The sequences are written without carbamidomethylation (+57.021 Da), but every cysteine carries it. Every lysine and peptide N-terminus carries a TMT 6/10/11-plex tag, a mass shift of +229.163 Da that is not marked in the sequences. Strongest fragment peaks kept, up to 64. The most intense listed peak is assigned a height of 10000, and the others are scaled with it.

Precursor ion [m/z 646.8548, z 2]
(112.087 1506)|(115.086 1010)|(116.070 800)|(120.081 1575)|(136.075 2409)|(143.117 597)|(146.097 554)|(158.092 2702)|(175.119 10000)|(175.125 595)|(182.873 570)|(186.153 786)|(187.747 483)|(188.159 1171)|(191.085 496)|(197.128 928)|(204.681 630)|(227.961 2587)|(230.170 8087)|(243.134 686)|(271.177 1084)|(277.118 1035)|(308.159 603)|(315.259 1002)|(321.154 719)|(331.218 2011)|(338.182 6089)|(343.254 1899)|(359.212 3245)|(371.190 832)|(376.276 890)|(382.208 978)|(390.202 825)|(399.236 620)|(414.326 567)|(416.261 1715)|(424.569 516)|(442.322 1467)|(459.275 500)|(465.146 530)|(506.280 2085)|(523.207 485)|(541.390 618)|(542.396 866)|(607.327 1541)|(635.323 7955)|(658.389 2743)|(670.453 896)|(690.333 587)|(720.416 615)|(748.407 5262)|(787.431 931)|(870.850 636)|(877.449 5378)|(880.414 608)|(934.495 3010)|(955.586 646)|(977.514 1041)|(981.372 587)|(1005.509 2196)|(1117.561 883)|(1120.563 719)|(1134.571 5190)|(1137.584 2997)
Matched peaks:
112.09: imm(R-NH3)
120.08: imm(F)
158.09: y1-NH3
175.12: y1
230.17: whole tag
243.13: int EL
271.18: y2-NH3
277.12: int FE
331.22: a1
359.21: b1
371.19: int LEQ
390.20: int FEL
399.24: y3-NH3
416.26: y3
506.28: b2
607.33: a3
635.32: b3
658.39: y5
720.42: a4
748.41: b4
787.43: y6
877.45: b5
934.50: y7
977.51: a6
1005.51: b6
Peptide candidates:
1. EFELEQLR | 99%
Modifications: only the fixed ones
Intensity explained: 60%
Cleavages seen: 7 of 7
Measured neutral mass: 1291.695 Da
Order not fixed by the main ion series: none

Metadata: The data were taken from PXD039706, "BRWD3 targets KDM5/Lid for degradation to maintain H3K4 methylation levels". Sample from Drosophila melanogaster. The sample: material: embryos; time: 18-24 h after egg laying; extract: anti-HA immunoprecipitation; mixed conditions: BRWD3-HA IP and Oregon-R control IP, 3 replicates each. The proteins had been digested by trypsin. Peptides were fragmented with HCD and the spectra were recorded on Orbitrap Fusion.